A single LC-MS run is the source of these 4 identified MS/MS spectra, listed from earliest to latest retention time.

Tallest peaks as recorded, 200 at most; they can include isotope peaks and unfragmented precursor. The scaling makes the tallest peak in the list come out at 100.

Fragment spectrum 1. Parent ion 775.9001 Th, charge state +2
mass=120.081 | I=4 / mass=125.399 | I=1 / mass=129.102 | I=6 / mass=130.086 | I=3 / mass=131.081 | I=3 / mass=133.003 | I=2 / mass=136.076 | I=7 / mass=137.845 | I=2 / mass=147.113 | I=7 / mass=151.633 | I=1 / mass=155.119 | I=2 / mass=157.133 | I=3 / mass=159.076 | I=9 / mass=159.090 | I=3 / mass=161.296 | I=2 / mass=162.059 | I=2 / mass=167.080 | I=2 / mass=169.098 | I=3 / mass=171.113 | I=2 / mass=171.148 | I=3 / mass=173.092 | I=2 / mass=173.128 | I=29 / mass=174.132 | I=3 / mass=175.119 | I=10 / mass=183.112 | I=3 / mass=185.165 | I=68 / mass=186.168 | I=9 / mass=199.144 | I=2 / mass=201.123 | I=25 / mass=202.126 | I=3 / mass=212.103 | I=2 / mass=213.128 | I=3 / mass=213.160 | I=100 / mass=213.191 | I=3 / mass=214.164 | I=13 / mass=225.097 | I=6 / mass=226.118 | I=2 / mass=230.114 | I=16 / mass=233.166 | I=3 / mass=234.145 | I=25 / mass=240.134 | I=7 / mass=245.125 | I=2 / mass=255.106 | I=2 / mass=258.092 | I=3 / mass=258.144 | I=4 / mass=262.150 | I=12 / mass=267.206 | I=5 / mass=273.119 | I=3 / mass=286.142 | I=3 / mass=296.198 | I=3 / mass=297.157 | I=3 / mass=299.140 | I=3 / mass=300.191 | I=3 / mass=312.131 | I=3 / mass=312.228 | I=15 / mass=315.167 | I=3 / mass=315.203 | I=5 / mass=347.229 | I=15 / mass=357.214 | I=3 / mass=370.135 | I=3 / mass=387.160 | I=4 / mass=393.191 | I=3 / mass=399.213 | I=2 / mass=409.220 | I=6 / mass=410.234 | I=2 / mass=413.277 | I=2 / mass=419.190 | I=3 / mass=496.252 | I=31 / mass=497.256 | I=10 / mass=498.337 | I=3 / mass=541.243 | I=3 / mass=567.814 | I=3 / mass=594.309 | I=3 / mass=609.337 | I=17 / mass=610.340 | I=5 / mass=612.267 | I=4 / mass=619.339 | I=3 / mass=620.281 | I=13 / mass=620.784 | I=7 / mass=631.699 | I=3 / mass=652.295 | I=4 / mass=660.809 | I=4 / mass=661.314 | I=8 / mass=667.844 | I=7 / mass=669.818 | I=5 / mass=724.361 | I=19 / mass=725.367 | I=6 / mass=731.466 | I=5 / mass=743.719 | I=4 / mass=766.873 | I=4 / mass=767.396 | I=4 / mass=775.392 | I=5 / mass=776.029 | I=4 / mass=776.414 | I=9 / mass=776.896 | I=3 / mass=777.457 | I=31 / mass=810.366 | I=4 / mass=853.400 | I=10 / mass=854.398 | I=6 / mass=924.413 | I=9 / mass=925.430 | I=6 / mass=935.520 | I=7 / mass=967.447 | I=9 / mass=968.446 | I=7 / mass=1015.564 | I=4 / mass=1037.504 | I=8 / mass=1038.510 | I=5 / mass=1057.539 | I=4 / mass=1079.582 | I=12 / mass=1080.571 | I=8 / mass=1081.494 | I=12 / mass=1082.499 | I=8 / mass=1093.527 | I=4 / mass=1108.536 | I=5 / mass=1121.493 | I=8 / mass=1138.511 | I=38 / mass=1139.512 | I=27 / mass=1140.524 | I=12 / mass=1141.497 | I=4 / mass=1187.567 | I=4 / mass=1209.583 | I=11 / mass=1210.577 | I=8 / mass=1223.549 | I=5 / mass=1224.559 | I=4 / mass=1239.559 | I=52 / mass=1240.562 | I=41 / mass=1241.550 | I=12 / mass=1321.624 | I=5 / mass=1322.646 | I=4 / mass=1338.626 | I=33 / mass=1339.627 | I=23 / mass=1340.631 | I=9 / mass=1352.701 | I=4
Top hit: IVVTGNNEDISFSR - almost certain
Intensity explained: 65%
Taxon: Mus musculus
Residues the ladder does not order: I1-V2
Labelled peaks: 120.08 [immonium F] | 131.08 [int. TG-28] | 159.08 [int. TG] | 171.15 [int. VV-28] | 173.13 [int. VT-28] | 174.13 [int. VT-28 isotope] | 175.12 [y1] | 183.11 [int. VT-18] | 185.17 [a2] | 186.17 [a2 isotope] | 199.14 [int. VV] | 201.12 [int. VT] | 202.13 [int. VT isotope] | 213.16 [b2] | 214.16 [b2 isotope] | 240.13 [int. VTG-18] | 245.13 [y2-17] | 255.11 [int. TGN-18] | 258.14 [int. VTG] | 262.15 [y2] | 273.12 [int. TGN] | 300.19 [int. VVT] | 312.23 [b3] | 357.21 [int. VVTG] | 387.16 [int. TGNN] | 409.22 [y3] | 413.28 [b4] | 496.25 [y4] | 497.26 [y4 isotope] | 541.24 [y9^2+] | 609.34 [y5] | 610.34 [y5 isotope] | 620.28 [y11^2+] | 620.78 [y11^2+ isotope] | 660.81 [y12-18^2+] | 669.82 [y12^2+] | 724.36 [y6] | 725.37 [y6 isotope] | 853.40 [y7] | 854.40 [y7 isotope] | 925.43 [b9-17] | 967.45 [y8] | 968.45 [y8 isotope] | 1081.49 [y9] | 1082.50 [y9 isotope] | 1121.49 [y10-17] | 1138.51 [y10] | 1139.51 [y10 isotope] | 1140.52 [y10 2nd isotope] | 1239.56 [y11] | 1240.56 [y11 isotope] | 1338.63 [y12] | 1339.63 [y12 isotope] | 1340.63 [y12 2nd isotope]

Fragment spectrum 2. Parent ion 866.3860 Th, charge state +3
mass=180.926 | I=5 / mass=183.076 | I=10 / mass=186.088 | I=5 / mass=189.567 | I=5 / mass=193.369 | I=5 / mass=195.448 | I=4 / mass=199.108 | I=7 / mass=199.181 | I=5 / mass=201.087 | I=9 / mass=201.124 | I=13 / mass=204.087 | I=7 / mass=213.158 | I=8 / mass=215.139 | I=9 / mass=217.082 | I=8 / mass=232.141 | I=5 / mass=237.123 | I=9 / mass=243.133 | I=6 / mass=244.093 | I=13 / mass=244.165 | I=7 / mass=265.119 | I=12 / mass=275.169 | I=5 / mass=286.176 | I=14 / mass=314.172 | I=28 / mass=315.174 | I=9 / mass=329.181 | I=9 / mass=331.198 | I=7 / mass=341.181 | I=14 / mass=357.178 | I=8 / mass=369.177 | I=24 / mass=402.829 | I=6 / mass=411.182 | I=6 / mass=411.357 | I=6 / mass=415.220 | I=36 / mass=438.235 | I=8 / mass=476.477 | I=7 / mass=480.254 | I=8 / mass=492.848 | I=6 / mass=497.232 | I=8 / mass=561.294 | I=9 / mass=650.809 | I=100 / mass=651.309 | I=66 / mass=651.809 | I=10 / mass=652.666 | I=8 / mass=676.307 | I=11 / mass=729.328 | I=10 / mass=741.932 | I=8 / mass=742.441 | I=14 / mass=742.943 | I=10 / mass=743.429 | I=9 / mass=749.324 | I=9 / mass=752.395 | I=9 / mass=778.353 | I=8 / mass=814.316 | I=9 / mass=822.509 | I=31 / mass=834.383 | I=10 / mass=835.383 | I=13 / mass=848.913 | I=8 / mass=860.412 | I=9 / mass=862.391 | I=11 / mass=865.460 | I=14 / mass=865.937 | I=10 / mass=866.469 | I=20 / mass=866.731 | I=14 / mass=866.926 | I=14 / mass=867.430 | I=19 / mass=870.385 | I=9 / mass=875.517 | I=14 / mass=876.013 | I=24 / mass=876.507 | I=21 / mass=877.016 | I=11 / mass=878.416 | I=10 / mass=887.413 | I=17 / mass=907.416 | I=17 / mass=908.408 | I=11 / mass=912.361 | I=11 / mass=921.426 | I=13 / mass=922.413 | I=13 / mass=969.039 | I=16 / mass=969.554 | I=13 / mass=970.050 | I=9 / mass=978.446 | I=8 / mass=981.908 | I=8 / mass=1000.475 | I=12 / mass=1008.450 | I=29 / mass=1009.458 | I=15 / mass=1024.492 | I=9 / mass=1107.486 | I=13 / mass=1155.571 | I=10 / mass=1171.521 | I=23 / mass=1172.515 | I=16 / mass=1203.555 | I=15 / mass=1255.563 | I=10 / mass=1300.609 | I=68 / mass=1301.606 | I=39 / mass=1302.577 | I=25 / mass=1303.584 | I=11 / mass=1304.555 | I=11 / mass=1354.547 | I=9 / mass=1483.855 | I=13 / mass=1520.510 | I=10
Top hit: EAELDSELIIESC(+57.02)DASSASEESPK via the M+1 peak - highly likely
Intensity explained: 13%
Taxon: Mus musculus
Residues the ladder does not order: E1-A2, E3-L8, I10-E11, S12-C13, D14-A15, S17-A18, S19-E21, P23-K24
Labelled peaks: 183.08 [b2-18] | 201.09 [b2] | 244.17 [y2] | 314.17 [y3-17] | 315.17 [y3-17 isotope] | 331.20 [y3] | 676.31 [y6] | 729.33 [y7-18] | 834.38 [y8] | 835.38 [y8 isotope] | 887.41 [b8] | 921.43 [y9] | 1000.48 [b9] | 1107.49 [y11] | 1354.55 [y13]

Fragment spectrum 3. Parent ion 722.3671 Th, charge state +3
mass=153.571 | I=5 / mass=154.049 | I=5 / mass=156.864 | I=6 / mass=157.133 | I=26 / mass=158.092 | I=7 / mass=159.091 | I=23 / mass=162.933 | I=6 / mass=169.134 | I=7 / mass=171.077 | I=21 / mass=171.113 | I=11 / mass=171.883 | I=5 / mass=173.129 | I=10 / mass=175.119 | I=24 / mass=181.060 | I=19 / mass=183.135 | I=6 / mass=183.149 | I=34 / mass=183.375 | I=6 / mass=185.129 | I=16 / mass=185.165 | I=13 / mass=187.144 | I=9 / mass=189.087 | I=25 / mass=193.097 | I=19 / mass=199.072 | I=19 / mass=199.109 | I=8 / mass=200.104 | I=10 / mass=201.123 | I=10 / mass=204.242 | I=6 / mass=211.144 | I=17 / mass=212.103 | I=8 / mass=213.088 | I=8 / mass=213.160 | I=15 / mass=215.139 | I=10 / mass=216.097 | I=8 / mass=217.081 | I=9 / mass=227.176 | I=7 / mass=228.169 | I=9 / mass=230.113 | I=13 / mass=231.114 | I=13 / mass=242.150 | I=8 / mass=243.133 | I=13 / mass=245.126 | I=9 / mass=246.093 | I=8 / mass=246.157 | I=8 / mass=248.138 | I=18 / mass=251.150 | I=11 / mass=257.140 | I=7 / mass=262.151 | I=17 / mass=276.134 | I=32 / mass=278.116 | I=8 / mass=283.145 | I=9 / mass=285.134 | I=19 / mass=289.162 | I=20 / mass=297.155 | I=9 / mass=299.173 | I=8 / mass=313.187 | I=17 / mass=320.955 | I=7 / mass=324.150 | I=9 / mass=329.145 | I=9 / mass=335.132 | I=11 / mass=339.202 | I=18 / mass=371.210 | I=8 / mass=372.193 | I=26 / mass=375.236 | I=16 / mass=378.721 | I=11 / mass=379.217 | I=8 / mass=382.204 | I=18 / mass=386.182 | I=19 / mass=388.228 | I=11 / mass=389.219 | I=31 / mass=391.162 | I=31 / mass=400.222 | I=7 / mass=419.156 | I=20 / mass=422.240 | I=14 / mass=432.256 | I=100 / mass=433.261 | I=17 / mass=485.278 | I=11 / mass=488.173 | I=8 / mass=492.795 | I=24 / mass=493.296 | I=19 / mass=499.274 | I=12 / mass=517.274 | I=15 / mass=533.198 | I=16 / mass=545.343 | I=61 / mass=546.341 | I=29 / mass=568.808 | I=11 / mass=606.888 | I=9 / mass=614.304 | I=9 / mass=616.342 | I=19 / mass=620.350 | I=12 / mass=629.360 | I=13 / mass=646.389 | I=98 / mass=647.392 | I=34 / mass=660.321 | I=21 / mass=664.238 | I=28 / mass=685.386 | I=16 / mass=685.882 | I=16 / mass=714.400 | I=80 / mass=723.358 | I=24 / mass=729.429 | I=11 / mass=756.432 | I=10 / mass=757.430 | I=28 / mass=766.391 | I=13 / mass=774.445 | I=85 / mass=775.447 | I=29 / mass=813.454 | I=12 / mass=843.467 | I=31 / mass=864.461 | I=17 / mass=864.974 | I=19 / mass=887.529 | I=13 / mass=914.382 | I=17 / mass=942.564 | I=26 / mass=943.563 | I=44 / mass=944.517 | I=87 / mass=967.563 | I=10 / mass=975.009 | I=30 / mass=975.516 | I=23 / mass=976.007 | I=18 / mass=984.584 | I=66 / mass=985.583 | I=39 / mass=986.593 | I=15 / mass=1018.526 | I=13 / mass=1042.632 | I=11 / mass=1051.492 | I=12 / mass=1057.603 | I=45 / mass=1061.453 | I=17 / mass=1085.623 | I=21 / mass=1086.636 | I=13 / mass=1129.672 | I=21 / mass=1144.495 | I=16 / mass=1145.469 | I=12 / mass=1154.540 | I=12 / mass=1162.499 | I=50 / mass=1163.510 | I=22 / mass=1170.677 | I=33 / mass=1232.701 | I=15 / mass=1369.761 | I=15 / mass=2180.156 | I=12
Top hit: ESGYNMIHFTPLQTLGLSR via the M+1 peak - highly likely
Intensity explained: 44%
Taxon: Mus musculus
Residues the ladder does not order: E1-S2, G3-Y4, N5-I7
Labelled peaks: 158.09 [y1-17] | 175.12 [y1] | 189.09 [a2] | 199.07 [b2-18] | 217.08 [b2] | 245.13 [y2-17] | 262.15 [y2] | 339.20 [int. PLQ] | 375.24 [y3] | 378.72 [y7-18^2+] | 379.22 [y7-17^2+] | 386.18 [int. HFT] | 400.22 [int. QTLG] | 419.16 [b4-18] | 432.26 [y4] | 433.26 [y4 isotope] | 492.80 [y9^2+] | 493.30 [y9^2+ isotope] | 533.20 [b5-18] | 545.34 [y5] | 546.34 [y5 isotope] | 629.36 [y6-17] | 646.39 [y6] | 647.39 [y6 isotope] | 664.24 [b6-18] | 685.39 [y12^2+] | 685.88 [y12^2+ isotope] | 756.43 [y7-18] | 757.43 [y7-18 isotope] | 774.45 [y7] | 775.45 [y7 isotope] | 864.46 [y15^2+] | 887.53 [y8] | 914.38 [b8-18] | 967.56 [y9-17] | 984.58 [y9] | 985.58 [y9 isotope] | 986.59 [y9 2nd isotope] | 1061.45 [b9-18] | 1085.62 [y10] | 1086.64 [y10 isotope] | 1162.50 [b10-18] | 1163.51 [b10-18 isotope] | 1232.70 [y11] | 1369.76 [y12]

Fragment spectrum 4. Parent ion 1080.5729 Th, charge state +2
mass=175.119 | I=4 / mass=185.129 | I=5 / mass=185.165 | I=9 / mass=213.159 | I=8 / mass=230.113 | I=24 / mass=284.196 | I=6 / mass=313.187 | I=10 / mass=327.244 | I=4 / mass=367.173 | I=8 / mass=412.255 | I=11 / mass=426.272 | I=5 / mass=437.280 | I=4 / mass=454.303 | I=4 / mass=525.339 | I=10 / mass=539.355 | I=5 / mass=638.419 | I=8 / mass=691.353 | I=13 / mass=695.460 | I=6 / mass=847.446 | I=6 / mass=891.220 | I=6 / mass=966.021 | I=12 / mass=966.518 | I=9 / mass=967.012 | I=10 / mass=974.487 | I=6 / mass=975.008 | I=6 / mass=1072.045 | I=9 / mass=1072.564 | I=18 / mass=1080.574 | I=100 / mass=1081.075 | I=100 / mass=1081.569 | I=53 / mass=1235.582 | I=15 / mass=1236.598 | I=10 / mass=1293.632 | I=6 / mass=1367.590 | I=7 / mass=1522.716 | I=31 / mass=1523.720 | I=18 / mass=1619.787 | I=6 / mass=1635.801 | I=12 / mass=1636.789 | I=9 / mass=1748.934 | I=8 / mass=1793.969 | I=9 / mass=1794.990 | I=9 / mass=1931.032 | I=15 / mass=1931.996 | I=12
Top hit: VLAQLLGMVC(+57.02)EVRPQVHPN - almost certain
Intensity explained: 81%
Taxon: Mus musculus
Specificity: one end was not made by the enzyme
Residues the ladder does not order: V1-L2, G7-V9, C10-V12, P14-V16, P18-N19
Labelled peaks: 185.13 [int. LA] | 185.17 [a2] | 213.16 [b2] | 230.11 [y2] | 284.20 [b3] | 313.19 [int. LAQ] | 367.17 [y3] | 412.26 [b4] | 426.27 [int. LAQL] | 525.34 [b5] | 638.42 [b6] | 691.35 [y6] | 847.45 [y7] | 966.02 [b17^2+] | 966.52 [b17^2+ isotope] | 967.01 [b17^2+ 2nd isotope] | 974.49 [y17^2+] | 1072.05 [precursor-17^2+] | 1080.57 [precursor^2+] | 1081.08 [precursor^2+ isotope] | 1081.57 [precursor^2+ 2nd isotope] | 1235.58 [y10] | 1522.72 [y13] | 1523.72 [y13 isotope] | 1635.80 [y14] | 1793.97 [b16] | 1931.03 [b17]

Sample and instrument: Sample origin: Mus musculus. Whole mouse brain lysed in SDC, reduced/alkylated, trypsin digested, HLB-SPE cleanup; Easy-nLC 1000 with 7 cm C18-AQ column, 12 or 120 min gradients, Q Exactive positive mode, top-15 DDA HCD. Conditions of this sample: material: brain tryptic digest; dose: 100 ng peptide injected. Cleaved with trypsin. Mass spectrometer Q Exactive, fragmentation HCD.